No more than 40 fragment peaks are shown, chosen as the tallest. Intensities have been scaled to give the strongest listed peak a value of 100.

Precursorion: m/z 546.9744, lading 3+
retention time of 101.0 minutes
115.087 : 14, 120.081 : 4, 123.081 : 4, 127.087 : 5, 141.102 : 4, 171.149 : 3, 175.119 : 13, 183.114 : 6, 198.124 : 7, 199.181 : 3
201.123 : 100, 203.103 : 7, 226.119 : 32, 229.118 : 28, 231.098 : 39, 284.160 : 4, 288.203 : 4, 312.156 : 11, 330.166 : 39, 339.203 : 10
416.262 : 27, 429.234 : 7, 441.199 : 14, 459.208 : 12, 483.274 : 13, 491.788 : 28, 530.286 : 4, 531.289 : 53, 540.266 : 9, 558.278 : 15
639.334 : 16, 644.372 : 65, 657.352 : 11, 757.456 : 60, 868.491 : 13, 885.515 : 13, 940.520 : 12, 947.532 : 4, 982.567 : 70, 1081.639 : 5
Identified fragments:
175.119	y(1)
288.203	y(2)
416.262	y(3)
531.289	y(4)
644.372	y(5)
757.456	y(6)
885.515	y(7)
982.567	y(8)
491.788	y(8)++
1081.639	y(9)
229.118	b(2)
330.166	b(3)
459.208	b(4)
558.278	b(5)
657.352	b(6)
868.491	y(7)-NH3
483.274	y(8)-NH3++
312.156	b(3)-H2O
441.199	b(4)-H2O
540.266	b(5)-H2O
639.334	b(6)-H2O
201.123	a(2)
530.286	a(5)
198.124	int(PQ-CO)
203.103	int(TE-CO)
226.119	int(PQ)
231.098	int(TE)
339.203	int(PQL)
429.234	int(TEVV)
Candidates: {"N[Deamidated]LTEVVPQLLDQLR": "firm"}
Mods: deamidation on N1; Source protein: Laminin subunit alpha-4 (LAMA4, Q16363); Measured neutral mass: 1637.901 Da; Order taken from the database: N1-L2

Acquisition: The specimen is from Homo sapiens. Proteins were proteolysed with trypsin. Fragmentation by HCD.